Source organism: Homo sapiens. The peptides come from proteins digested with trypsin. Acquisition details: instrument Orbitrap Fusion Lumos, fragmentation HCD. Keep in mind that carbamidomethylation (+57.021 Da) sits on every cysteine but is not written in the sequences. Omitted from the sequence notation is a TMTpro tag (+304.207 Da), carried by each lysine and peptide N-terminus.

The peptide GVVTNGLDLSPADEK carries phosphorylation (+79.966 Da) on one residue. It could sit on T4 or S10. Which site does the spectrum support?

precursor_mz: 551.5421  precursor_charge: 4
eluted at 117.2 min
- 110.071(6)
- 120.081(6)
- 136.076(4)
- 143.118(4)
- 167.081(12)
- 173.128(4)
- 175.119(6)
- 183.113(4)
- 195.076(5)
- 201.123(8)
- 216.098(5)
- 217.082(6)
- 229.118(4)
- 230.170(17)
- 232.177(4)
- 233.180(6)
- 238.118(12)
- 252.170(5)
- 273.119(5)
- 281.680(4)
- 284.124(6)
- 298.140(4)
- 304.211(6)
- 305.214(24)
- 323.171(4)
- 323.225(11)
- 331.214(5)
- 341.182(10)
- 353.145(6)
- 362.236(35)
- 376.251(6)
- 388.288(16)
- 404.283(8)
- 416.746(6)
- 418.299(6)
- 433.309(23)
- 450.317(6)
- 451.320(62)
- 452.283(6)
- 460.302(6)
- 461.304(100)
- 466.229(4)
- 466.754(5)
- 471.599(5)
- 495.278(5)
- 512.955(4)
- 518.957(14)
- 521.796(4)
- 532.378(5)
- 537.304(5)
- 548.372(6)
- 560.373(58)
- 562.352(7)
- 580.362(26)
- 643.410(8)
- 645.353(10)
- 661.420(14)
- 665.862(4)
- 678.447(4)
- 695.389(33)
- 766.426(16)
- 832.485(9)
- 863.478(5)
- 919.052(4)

S10 is the modified position, so the peptide reads GVVTNGLDLS(+79.97)PADEK. The assignment to S10 agrees with b4+ at 661.420 and b6+ at 832.485, while the assignment to T4 does not.

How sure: secure, 99%
Annotated peaks: internal-VT-CO at 173.128; internal-VT-H2O at 183.113; internal-VT at 201.123; internal-TN at 216.098; internal-LD at 229.118; internal-TNG at 273.119; y2-H2O++ at 281.680; internal-PAD at 284.124; whole tag at 305.214; b1+ at 362.236; a2+ at 433.309; y1+ at 451.320; b2+ at 461.304; y6-H3PO4++ at 466.754; a3+ at 532.378; b3+ at 560.373; y2-H2O+ at 562.352; y2+ at 580.362; b4-H2O+ at 643.410; b4+ at 661.420; y10-H3PO4++ at 665.862; y3+ at 695.389; y4+ at 766.426; b6+ at 832.485; y5+ at 863.478